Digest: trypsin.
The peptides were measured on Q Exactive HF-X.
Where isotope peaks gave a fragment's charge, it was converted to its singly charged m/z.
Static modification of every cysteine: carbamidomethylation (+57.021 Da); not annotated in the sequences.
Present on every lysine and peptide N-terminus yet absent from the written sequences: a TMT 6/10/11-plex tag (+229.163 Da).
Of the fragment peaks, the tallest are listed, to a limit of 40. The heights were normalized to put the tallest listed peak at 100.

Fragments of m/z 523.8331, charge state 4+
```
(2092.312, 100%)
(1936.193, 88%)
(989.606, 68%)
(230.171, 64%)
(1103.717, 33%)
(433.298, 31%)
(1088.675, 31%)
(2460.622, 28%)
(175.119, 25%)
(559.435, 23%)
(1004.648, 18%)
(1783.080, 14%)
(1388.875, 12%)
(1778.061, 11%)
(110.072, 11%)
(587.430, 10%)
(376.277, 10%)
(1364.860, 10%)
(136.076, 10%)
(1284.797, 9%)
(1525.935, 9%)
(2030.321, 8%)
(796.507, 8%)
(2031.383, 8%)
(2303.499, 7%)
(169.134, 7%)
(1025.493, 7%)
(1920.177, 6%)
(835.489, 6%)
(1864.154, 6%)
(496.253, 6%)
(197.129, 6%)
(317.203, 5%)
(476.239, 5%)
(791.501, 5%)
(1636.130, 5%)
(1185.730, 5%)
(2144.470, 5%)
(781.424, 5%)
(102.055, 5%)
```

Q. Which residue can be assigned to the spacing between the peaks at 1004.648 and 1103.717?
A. They sit 99.069 apart, and that matches valine (V) (residue mass 99.068).

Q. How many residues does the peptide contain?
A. 12 amino acid residues.

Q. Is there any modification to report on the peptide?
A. No modifications to list.

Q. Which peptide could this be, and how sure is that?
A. SIKSDVPVYLKR, 99%

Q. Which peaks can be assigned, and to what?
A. {"precursor": 2092.312, "b5": 989.606, "whole tag": 230.171, "y7": 1103.717, "b6": 1088.675, "y1": 175.119, "y6": 1004.648, "imm. Y": 136.076, "b8": 1284.797, "b1": 317.203, "y4-NH3": 791.501, "b7": 1185.730}

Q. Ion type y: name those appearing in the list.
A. y1, y6 and y7.

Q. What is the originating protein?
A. Centrosomal protein of 170 kDa (CEP170, Q5SW79), residues 356 to 367.

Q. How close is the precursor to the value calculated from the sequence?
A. Calc. m/z 523.8329, error +0.4 ppm.

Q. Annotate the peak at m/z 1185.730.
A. The m/z 1185.730 peak is b7, meaning the first 7 residues (SIKSDVP), charge 1+.